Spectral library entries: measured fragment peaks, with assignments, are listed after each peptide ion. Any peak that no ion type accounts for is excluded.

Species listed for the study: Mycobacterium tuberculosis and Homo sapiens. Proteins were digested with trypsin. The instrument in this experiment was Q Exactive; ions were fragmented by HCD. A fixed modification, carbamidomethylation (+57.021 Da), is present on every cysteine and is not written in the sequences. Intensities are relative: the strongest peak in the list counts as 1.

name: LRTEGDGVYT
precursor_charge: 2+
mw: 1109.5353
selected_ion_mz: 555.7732
m_z: [102.055,112.087,120.066,136.075,253.166,265.118,270.193,283.127,500.285,672.326,701.354,729.351,800.425,828.421,963.492,991.476]
I: [0.020,0.014,0.120,1.000,0.044,0.102,0.010,0.101,0.033,0.172,0.020,0.310,0.486,0.271,0.103,0.042]
ion: ["y1-H2O","imm R-NH3","y1","imm Y","b2-NH3","y2-H2O","b2","y2","b4","b6","a7","b7","a8","b8","a9","b9"]
Match confidence: 0.99